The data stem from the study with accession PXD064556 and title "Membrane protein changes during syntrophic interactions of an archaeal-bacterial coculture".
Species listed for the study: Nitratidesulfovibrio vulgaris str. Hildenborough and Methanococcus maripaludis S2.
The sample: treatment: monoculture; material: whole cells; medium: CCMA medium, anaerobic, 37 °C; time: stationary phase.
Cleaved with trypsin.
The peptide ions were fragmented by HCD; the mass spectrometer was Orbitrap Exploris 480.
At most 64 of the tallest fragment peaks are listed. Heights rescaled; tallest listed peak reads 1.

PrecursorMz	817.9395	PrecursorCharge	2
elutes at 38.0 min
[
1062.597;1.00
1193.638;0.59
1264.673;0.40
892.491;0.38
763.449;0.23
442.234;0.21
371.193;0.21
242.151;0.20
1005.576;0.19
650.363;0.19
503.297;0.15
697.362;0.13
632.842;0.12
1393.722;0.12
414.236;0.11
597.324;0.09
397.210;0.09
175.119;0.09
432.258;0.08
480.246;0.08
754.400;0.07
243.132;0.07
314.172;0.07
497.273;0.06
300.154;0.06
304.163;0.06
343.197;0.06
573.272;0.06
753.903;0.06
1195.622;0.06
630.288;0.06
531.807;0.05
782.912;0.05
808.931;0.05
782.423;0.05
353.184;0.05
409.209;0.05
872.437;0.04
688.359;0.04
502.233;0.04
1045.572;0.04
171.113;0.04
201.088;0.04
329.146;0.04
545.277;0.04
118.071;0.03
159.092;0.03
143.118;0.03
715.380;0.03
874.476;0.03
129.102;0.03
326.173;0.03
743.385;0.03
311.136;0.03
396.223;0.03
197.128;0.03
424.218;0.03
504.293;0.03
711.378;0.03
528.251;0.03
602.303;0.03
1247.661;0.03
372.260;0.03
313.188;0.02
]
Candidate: AGLEAMGLELFAKER, very strong, 99%
Modifications: none | Elemental formula: C72H119N19O22S | Theoretical neutral mass: 1633.8498 Da | Precursor error: +9.0 ppm | Intensity explained: 86% | Cleavages seen: 14 of 14 | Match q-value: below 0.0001 | Organism: Methanococcus maripaludis | Precursor neutral mass: 1633.864 Da
Fragment ions: 1062.60 y9, 1193.64 y10, 1264.67 y11, 892.49 y7, 763.45 y6, 442.23 b5, 371.19 b4, 242.15 b3, 1005.58 y8, 650.36 y5, 503.30 y4, 697.36 y12 2+, 632.84 y11 2+, 1393.72 y12, 414.24 a5, 597.32 y10 2+, 175.12 y1, 432.26 y3, 754.40 y13 2+ isotope, 314.17 int. LEA, 300.15 int. GLE, 304.16 y2, 343.20 a4, 573.27 b6, 753.90 y13 2+, 630.29 b7, 531.81 y9 2+, 808.93 precursor-H2O 2+, 782.42 y14 2+, 353.18 b4-H2O, 688.36 y12-H2O 2+, 1045.57 y9-NH3, 171.11 int. GL, 201.09 int. EA, 545.28 a6, 143.12 int. GL-CO, 715.38 a8, 874.48 y7-H2O, 743.39 b8, 424.22 b5-H2O, 602.30 a7, 1247.66 y11-NH3